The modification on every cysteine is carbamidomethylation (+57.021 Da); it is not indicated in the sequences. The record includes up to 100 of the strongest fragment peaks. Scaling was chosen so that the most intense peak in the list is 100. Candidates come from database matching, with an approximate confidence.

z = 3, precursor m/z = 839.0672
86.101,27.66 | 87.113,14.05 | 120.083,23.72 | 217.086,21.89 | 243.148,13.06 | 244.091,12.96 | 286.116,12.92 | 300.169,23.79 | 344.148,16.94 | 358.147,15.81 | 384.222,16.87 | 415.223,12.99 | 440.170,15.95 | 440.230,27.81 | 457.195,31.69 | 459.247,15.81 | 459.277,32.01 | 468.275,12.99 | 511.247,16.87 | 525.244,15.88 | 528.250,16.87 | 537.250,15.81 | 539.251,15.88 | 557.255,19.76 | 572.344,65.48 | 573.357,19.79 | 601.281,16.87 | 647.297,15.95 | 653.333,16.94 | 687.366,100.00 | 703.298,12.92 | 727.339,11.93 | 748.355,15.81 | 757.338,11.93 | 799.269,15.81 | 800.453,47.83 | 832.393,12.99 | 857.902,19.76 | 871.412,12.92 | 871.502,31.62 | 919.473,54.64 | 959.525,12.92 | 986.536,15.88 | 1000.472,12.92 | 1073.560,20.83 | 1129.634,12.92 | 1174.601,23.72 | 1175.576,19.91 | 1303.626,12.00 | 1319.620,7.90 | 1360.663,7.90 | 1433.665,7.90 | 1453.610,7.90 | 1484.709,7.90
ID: GDNVAVIGEIDEETDSALDLGNIR - very likely
Precursor mass error: -11.4 ppm
Matched intensity: 35%
Backbone bonds with an ion: 8 of 23
Protein's organism: Homo sapiens
Precursor neutral mass: 2514.180 Da
Order not shown by the fragments: G1-A5, V6-E12, D15-S16, L20-R24
Ion assignments: int(NVAV) at 384.222, b5-NH3 at 440.170, b5 at 457.195, b6-NH3 at 539.251, y5 at 572.344, y6 at 687.366, y7 at 800.453, y8 at 871.502, y10 at 1073.560, y11 at 1174.601, y12 at 1303.626

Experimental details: Taxon: Homo sapiens. Recorded for this sample: strain: 201B7 induced pluripotent stem cell line (passage 32); material: cell lysate tryptic digest. Protease used: trypsin. The spectra were recorded on TripleTOF 5600.